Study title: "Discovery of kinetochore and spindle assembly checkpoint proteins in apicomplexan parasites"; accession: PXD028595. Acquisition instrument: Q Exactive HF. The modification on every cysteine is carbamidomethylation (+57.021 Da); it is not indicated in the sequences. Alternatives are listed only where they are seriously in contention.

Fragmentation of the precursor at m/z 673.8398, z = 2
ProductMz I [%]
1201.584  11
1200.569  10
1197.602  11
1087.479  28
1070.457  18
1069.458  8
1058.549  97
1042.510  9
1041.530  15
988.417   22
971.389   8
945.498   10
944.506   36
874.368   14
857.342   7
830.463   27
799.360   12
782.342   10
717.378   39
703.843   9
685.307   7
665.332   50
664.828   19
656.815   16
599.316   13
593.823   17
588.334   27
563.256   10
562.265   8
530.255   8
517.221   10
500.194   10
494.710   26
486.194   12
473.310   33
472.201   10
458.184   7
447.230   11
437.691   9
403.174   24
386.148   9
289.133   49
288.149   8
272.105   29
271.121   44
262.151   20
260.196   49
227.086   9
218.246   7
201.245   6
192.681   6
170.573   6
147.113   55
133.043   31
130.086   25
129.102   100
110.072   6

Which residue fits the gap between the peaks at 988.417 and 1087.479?
Spacing 99.062 -> valine (V), residue mass 99.068.

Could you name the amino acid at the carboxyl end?
Lysine, written K.

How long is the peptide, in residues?
11 residues.

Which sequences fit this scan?
CKNNLEDNVIK
Conf.: 99%

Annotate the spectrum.
- 129.102: y1-H2O
- 130.086: y1-NH3
- 133.043: a1
- 147.113: y1
- 260.196: y2
- 271.121: b2-H2O
- 272.105: b2-NH3
- 289.133: b2
- 386.148: b3-NH3
- 403.174: b3
- 437.691: b7++
- 458.184: int(EDNV)
- 472.201: int(NLED)
- 473.310: y4
- 486.194: b8-NH3++
- 494.710: b8++
- 500.194: b4-NH3
- 517.221: b4
- 588.334: y5
- 593.823: y10++
- 664.828: p-H2O++
- 665.332: p-NH3++
- 717.378: y6
- 830.463: y7
- 857.342: b7-NH3
- 874.368: b7
- 944.506: y8
- 945.498: y8 isotope
- 971.389: b8-NH3
- 988.417: b8
- 1041.530: y9-NH3
- 1058.549: y9
- 1069.458: b9-H2O
- 1070.457: b9-NH3
- 1087.479: b9
- 1200.569: b10
- 1201.584: b10 isotope